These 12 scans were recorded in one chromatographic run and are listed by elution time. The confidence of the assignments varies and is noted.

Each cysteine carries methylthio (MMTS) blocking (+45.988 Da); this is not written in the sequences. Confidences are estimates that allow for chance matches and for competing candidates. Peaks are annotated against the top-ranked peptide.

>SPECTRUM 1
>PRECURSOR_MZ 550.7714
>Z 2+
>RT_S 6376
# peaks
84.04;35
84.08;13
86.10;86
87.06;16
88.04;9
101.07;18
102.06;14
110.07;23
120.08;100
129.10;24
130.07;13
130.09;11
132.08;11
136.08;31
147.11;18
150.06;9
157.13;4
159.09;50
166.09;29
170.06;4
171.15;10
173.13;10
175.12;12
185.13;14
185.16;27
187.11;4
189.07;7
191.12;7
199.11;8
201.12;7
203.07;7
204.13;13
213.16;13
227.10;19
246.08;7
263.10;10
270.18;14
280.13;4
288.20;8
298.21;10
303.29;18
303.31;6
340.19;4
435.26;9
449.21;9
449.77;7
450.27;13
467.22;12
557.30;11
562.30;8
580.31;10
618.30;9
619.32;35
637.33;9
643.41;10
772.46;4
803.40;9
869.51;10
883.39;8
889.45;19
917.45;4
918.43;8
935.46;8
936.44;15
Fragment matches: 84.04: immonium E-H2O; 86.10: immonium L/I; 87.06: immonium N; 102.06: a(1); 110.07: immonium H; 120.08: immonium F; 166.09: y(1); 263.10: y(2)-NH3; 280.13: y(2); 449.21: b(4)-H2O; 467.22: b(4); 562.30: b(5)-H2O; 580.31: b(5); 619.32: b(6)-H2O; 637.33: b(6); 803.40: b(8)-H2O; 917.45: b(9)-H2O; 918.43: b(9)-NH3; 935.46: b(9)
Peptide matches:
1. ESLHLGPSNF (prob. 90%)

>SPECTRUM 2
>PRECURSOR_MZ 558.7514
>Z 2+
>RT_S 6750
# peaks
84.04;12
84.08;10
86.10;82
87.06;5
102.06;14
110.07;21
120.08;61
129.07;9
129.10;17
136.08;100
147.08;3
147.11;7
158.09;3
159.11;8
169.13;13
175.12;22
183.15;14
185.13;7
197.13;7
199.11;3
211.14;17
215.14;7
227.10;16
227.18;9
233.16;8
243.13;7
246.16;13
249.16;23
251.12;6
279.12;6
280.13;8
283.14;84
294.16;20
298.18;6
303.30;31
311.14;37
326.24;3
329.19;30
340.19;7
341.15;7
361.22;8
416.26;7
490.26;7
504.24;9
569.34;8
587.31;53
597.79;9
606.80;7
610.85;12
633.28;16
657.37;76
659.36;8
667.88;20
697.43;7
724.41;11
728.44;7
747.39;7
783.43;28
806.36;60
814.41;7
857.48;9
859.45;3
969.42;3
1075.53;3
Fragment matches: none made
Peptide matches: no peptide assigned

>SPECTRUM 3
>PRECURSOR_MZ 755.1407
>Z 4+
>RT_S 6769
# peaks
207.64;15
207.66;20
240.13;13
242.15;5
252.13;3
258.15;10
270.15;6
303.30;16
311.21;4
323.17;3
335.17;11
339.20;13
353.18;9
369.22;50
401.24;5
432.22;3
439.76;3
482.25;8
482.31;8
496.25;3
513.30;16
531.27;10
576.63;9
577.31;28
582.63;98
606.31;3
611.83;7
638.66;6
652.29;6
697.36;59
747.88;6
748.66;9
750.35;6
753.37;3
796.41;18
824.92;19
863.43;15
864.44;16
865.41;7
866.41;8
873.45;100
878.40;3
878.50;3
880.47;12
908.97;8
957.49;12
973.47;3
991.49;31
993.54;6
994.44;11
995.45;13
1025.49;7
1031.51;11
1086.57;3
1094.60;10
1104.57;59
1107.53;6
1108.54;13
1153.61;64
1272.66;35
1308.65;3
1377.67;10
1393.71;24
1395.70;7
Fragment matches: none made
Peptide matches: unassigned

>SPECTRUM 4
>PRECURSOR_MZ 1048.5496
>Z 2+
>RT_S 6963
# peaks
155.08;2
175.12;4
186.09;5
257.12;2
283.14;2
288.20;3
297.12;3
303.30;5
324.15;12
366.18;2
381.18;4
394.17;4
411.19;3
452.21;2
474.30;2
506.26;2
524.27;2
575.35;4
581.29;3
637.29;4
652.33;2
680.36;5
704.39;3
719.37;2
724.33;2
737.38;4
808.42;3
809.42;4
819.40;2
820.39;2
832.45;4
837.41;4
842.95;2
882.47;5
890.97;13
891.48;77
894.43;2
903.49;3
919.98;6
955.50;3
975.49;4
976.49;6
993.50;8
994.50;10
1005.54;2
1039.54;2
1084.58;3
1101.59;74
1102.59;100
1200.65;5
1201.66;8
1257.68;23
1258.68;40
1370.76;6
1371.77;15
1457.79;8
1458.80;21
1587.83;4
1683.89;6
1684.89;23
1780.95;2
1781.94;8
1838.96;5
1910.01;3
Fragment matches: none made
Peptide matches: not identified
Some peaks fit a peptide that may have been co-isolated: GQAGPPESLGVPTAQETSVLR (2+, m/z 1047.54): 175.12: y(1); 186.09: b(2); 257.12: b(3); 288.20: y(2); 474.30: y(4); 575.35: y(5); 637.29: b(7); 704.39: y(6); 724.33: b(8); 832.45: y(7); 837.41: b(9); 894.43: b(10); 903.49: y(8); 993.50: b(11); 1101.59: y(10); 1200.65: y(11); 1257.68: y(12); 1370.76: y(13); 1457.79: y(14); 1683.89: y(16); 1780.95: y(17)

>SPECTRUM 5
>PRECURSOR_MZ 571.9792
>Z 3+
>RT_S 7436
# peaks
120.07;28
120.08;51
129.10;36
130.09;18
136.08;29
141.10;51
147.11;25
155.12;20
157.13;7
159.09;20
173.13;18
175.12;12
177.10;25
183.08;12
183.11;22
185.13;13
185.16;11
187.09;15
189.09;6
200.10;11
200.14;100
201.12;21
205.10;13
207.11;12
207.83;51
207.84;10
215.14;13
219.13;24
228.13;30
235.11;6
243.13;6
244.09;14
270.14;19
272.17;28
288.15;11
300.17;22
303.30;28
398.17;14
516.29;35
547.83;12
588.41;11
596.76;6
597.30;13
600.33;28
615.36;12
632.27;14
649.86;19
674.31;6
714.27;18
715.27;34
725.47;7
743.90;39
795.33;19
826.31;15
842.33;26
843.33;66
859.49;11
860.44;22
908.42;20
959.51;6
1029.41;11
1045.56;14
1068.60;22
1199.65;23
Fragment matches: 129.10: y(1)-H2O; 130.09: y(1)-NH3; 147.11: y(1); 200.14: a(2); 228.13: b(2); 270.14: int(STV-H2O); 288.15: int(STV); 588.41: y(5); 600.33: y(10)++; 649.86: y(11)++; 725.47: y(6); 743.90: y(13)++; 1068.60: y(9); 1199.65: y(10)
Peptide matches:
1. NLSTVMDDIHTVLKK (prob. 95%)

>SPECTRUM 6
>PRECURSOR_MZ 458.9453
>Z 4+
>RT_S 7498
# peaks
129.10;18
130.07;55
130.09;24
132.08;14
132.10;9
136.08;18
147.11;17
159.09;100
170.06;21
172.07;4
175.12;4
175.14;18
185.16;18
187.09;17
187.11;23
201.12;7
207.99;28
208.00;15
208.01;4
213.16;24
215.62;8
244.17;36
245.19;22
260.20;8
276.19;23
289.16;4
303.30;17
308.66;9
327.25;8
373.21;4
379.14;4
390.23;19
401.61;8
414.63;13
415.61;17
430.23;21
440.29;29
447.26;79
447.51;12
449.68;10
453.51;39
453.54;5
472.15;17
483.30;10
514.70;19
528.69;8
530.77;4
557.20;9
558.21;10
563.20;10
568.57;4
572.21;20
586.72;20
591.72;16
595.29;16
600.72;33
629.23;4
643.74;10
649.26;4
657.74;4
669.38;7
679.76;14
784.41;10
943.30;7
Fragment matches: none made
Peptide matches: no reliable match

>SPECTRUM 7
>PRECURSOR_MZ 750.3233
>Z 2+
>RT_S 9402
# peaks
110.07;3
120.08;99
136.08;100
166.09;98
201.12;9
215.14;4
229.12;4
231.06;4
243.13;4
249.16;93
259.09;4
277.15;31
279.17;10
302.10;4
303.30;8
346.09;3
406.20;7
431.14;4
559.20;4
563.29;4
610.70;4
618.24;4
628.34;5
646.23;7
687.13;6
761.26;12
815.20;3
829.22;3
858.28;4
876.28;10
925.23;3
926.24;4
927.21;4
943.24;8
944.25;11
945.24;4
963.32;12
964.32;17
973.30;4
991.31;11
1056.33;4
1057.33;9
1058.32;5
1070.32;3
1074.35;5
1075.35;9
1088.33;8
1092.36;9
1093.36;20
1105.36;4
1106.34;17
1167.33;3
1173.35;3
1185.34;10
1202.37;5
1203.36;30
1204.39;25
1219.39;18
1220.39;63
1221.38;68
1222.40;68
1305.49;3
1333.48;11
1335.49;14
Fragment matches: none made
Peptide matches: unknown

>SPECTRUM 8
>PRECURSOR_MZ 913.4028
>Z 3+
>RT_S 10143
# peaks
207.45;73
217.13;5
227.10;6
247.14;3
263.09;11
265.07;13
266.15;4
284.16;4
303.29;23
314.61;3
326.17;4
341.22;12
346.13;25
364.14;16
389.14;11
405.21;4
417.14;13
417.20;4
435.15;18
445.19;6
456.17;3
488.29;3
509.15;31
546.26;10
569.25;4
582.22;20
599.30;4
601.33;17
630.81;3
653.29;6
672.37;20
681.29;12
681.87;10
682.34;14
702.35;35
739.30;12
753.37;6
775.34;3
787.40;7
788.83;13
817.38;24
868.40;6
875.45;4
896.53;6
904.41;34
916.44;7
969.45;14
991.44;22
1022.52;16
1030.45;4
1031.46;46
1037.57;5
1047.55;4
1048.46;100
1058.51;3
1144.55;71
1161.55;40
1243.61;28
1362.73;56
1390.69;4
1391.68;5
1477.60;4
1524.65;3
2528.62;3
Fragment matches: none made
Peptide matches: unassigned

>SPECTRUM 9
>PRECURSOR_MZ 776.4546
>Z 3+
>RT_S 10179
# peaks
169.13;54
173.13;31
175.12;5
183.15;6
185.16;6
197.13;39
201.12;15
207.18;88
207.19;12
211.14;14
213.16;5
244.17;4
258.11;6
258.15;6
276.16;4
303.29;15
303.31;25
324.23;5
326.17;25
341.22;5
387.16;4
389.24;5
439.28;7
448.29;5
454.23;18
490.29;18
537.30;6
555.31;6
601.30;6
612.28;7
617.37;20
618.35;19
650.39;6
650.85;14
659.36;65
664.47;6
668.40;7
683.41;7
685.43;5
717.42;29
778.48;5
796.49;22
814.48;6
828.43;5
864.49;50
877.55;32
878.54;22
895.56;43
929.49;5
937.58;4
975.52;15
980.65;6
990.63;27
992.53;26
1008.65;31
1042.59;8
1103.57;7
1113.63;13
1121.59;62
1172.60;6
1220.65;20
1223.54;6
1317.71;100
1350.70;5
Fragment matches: none made
Peptide matches: no peptide assigned

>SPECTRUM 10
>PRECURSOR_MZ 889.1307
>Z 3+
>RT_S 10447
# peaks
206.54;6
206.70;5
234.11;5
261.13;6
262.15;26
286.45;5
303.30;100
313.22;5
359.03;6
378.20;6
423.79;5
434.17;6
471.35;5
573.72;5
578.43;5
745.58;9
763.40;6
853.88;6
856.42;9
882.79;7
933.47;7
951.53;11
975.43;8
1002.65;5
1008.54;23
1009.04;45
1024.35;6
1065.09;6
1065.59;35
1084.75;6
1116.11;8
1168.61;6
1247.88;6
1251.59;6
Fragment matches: none made
Peptide matches: none found

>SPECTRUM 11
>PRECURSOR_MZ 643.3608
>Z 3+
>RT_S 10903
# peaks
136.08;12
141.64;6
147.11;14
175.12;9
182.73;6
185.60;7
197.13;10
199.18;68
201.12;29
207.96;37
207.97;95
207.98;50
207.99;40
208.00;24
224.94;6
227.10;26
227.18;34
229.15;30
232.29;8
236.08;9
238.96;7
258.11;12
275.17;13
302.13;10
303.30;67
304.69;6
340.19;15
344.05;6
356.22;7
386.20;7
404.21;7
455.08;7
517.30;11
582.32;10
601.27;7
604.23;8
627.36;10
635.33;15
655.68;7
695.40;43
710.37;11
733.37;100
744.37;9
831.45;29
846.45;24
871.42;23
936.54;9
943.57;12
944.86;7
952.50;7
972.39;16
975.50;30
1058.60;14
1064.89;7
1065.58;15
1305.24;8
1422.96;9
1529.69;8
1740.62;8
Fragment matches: none made
Peptide matches: no peptide assigned

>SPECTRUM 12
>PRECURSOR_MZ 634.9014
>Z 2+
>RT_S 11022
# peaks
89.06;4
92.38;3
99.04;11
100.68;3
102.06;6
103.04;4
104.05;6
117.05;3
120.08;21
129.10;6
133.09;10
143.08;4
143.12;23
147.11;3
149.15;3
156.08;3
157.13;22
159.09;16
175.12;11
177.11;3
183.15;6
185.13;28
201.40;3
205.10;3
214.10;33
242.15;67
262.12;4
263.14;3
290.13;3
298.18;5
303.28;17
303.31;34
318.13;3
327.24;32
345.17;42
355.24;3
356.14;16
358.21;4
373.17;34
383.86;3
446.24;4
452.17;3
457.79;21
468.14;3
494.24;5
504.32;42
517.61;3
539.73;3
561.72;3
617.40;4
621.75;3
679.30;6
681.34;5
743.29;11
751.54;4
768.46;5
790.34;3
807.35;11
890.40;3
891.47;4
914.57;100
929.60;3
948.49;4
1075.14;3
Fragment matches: none made
Peptide matches: no peptide assigned

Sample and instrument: Origin (species): Mus musculus. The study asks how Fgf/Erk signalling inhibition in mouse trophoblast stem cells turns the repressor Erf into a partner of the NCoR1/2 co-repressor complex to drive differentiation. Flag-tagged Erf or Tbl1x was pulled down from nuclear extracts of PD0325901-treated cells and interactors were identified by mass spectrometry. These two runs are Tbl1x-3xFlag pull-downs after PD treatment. Sample details: strain: TSGFP trophoblast stem cell line; material: trophoblast stem cells; genotype: Tbl1x-3xFlag overexpression; treatment: PD0325901; dose: 3 µM; extract: anti-FLAG co-immunoprecipitation of nuclear extract, on-bead digest; method: Q Exactive HF. Digestion was done with trypsin. Ion dissociation was performed by HCD.